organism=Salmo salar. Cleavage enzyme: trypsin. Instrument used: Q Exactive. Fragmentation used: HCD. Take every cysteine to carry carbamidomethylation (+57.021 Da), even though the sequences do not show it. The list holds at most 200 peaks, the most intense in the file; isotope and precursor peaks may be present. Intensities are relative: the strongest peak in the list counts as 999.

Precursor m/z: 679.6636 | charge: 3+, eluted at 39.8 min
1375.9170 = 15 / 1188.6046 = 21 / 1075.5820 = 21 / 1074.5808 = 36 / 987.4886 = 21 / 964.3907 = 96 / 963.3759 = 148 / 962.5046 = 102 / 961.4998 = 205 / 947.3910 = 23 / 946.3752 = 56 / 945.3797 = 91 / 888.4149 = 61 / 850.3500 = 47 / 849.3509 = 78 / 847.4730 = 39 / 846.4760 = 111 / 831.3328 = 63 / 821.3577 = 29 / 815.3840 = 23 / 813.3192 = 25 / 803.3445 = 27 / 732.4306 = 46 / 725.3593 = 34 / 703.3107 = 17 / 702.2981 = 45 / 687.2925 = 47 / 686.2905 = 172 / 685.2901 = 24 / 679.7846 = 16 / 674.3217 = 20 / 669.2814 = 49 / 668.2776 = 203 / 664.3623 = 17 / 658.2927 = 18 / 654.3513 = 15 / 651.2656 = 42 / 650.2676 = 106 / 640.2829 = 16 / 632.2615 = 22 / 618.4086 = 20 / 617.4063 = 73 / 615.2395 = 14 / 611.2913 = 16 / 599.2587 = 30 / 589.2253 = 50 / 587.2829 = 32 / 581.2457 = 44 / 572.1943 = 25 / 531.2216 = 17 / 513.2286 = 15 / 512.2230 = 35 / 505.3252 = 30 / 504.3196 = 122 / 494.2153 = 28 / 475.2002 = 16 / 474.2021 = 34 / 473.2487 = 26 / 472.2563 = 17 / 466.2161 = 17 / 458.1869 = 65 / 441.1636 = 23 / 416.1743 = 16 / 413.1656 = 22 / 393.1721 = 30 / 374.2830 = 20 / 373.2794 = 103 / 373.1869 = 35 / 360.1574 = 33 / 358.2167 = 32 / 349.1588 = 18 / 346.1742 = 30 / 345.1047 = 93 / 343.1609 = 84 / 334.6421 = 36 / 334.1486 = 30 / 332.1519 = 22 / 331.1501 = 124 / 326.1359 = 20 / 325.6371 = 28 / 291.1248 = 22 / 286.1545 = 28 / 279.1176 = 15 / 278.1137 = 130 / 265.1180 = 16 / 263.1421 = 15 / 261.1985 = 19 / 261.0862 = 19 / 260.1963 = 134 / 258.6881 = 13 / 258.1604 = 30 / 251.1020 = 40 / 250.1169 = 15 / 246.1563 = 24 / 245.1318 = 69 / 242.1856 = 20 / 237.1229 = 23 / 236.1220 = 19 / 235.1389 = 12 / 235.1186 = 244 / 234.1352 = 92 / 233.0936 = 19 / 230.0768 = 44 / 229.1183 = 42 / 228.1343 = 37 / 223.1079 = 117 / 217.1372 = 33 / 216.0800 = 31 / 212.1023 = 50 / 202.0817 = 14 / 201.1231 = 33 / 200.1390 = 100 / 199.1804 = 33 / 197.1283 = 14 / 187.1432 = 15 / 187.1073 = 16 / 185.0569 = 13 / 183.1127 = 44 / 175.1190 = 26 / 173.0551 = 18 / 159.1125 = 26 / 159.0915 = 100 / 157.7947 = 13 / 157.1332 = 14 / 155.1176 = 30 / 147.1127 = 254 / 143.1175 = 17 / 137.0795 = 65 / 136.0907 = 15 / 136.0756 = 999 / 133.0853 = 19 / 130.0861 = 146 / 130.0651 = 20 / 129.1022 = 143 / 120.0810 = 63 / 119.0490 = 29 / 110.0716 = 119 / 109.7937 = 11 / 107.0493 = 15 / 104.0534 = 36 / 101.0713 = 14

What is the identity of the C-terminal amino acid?
Lysine, i.e. K.

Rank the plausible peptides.
HPNYSSYNIDNDIMLIK (confidence 0.99)

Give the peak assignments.
147.1127 = y1 +K, 260.1963 = y2 +I, 373.2794 = y3 +L, 187.1432 = y3²⁺, 504.3196 = y4 +M, 617.4063 = y5 +I, 732.4306 = y6 +D, 846.4760 = y7 +N, 961.4998 = y8 +D, 1074.5808 = y9 +I, 235.1186 = b2 +HP, 349.1588 = b3 +N, 512.2230 = b4 +Y, 599.2587 = b5 +S, 686.2905 = b6 +S, 849.3509 = b7 +Y, 129.1022 = y1-H2O, 130.0861 = y1-NH3, 242.1856 = y2-H2O, 331.1501 = b3-H2O, 494.2153 = b4-H2O, 581.2457 = b5-H2O, 291.1248 = b5-H2O²⁺, 668.2776 = b6-H2O, 334.6421 = b6-H2O²⁺, 831.3328 = b7-H2O, 416.1743 = b7-H2O²⁺, 945.3797 = b8-H2O, 658.2927 = a6, 821.3577 = a7, 200.1390 = int NI-CO, 201.1231 = int ID-CO, 202.0817 = int DN-CO, 212.1023 = int PN, 217.1372 = int IM-CO, 223.1079 = int YS-CO, 228.1343 = int NI, 229.1183 = int ID, 230.0768 = int DN, 233.0936 = int YS-H2O, 245.1318 = int IM, 250.1169 = int NY-CO, 251.1020 = int YS, 278.1137 = int NY, 343.1609 = int NID, 345.1047 = int DND, 358.2167 = int IML, 360.1574 = int DIM, 458.1869 = int IDND, 474.2021 = int NDIM, 104.0534 = M immonium, 110.0716 = H immonium, 136.0756 = Y immonium, 137.0795 = Y immonium 13C, 236.1220 = b2 13C, 261.1985 = y2 13C, 279.1176 = int NY 13C, 332.1519 = b3-H2O 13C, 374.2830 = y3 13C, 505.3252 = y4 13C, 513.2286 = b4 13C, 618.4086 = y5 13C, 669.2814 = b6-H2O 13C, 687.2925 = b6 13C, 847.4730 = y7 13C, 850.3500 = b7 13C, 946.3752 = b8-H2O 13C, 962.5046 = y8 13C, 1075.5820 = y9 13C

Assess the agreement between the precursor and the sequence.
The calculated m/z equals 679.6631; accordingly, the error equals +0.8 ppm.

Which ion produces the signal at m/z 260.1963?
m/z 260.1963 is identified as y2, representing the last 2 residues (IK), charge 1+.

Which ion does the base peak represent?
The peak at m/z 136.0756 is the ion Y immonium, which here means the immonium ion of tyrosine.